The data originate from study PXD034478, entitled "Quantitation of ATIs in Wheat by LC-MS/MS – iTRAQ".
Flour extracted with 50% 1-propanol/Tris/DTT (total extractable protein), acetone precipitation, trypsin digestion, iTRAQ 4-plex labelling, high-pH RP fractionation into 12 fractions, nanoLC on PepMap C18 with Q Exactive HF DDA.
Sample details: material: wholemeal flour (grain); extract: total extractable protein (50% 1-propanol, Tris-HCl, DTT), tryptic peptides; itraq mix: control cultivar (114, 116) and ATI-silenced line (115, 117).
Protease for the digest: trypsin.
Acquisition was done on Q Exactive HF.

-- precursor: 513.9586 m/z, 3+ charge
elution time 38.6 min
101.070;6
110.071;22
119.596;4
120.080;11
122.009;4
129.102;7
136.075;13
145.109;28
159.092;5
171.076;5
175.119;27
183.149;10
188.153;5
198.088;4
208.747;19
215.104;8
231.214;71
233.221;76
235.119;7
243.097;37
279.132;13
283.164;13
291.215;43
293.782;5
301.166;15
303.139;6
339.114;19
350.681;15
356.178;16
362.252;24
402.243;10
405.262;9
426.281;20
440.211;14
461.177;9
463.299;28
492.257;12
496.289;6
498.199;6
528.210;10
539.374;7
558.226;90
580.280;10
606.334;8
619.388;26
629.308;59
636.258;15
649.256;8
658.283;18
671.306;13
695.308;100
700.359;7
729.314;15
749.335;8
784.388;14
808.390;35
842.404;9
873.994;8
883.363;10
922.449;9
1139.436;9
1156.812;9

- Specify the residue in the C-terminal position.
  Residue: lysine (K).

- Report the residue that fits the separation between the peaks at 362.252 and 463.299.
  Difference 101.047, in line with threonine (T) (residue mass 101.048).

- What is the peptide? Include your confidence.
  (itraq4)-YTGNDLLGVTAK(itraq4) (secure)

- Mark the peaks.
  136.075 immonium Y, 145.109 tag ion, 291.215 y(1), 362.252 y(2), 463.299 y(3), 580.280 b(4), 619.388 y(5), 695.308 b(5), 808.390 b(6)
Likely interfering peptide: (itraq4)-M(ox)SLHALASMC(mmts)K(itraq4)/3 at m/z 514.59, with 440.211 y(2), 492.257 b(3), 658.283 y(4), 700.359 b(5), 842.404 y(6)